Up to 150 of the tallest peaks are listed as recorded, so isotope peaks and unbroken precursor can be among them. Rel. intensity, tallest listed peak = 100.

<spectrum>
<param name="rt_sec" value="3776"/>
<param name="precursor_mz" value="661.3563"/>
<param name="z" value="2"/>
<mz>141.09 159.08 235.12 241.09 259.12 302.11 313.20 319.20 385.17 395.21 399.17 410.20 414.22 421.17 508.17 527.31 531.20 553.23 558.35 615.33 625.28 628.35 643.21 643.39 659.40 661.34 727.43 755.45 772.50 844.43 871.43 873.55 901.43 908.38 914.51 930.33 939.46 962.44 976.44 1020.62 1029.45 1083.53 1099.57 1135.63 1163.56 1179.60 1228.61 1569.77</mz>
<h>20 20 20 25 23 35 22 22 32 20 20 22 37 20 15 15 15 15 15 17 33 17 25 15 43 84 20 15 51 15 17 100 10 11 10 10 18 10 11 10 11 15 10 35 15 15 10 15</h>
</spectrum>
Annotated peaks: y(5) 558.35 | y(6) 659.40 | y(7) 772.50 | y(8) 873.55 | y(9) 1020.62 | y(10) 1135.63 | y(7)-17 755.45 | a(2) 159.08
Best match: GEDFTLTQALVK - 0.98
Chemical formula: C59H96N14O20 | Precursor mass error: +4.2 ppm | Matched intensity: 27% | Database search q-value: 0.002 | Observed mass: 1320.698 Da

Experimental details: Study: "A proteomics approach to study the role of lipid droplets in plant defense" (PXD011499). Taxonomy: Arabidopsis thaliana. Sample details: material: leaf lipid droplets. Digested with trypsin. Run on TripleTOF 5600.